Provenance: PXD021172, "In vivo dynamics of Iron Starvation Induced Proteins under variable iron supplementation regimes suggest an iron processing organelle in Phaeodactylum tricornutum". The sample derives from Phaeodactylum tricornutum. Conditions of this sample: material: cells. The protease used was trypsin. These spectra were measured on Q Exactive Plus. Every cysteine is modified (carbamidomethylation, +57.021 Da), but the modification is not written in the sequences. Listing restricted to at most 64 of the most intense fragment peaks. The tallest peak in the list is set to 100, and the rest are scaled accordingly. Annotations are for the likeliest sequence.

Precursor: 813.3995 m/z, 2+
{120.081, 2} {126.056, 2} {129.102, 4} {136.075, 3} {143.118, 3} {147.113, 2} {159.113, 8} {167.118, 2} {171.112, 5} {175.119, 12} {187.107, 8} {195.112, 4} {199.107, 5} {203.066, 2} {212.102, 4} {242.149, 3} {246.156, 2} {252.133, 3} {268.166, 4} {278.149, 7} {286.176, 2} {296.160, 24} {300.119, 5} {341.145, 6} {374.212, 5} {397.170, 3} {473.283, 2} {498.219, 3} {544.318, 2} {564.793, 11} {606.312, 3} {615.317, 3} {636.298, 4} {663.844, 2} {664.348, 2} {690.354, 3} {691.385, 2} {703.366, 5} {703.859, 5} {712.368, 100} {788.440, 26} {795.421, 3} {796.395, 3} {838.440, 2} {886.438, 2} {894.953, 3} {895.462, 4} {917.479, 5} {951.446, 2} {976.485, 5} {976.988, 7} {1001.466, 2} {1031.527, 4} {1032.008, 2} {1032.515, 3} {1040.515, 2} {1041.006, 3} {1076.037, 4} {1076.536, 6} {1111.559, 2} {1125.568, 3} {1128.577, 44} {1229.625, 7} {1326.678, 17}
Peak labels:
* 175.12 = y1+
* 246.16 = y2+
* 374.21 = y3+
* 473.28 = y4+
* 544.32 = y5+
* 691.39 = y6+
* 788.44 = y7+
* 917.48 = y8+
* 1031.53 = y9+
* 1128.58 = y10+
* 564.79 = y10++
* 1229.63 = y11+
* 615.32 = y11++
* 1326.68 = y12+
* 663.84 = y12++
* 712.37 = y13++
* 203.07 = b2+
* 300.12 = b3+
* 397.17 = b4+
* 498.22 = b5+
* 1111.56 = y10-NH3+
* 606.31 = y11-H2O++
* 703.37 = y13-H2O++
* 703.86 = y13-NH3++
* 143.12 = int AV-CO
* 167.12 = int PP-CO
* 171.11 = int AV
* 195.11 = int PP
* 199.11 = int PT
* 212.10 = int PN
* 278.15 = int PPT-H2O
* 296.16 = int PPT
* 341.15 = int PNE
* 636.30 = int PPTPNE
* 120.08 = imm. F
* 664.35 = y12++ isotope
Call: SDPPTPNEPFAVQAR, 99%
Modifications: none
Precursor error: -0.1 ppm
Bonds covered: 13 of 14
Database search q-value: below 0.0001
Protein match: TNase-like domain-containing protein (PHATRDRAFT_50440, B7GE46)
Species: Phaeodactylum tricornutum
Neutral mass: 1624.784 Da
Residues the ladder does not order: S1-D2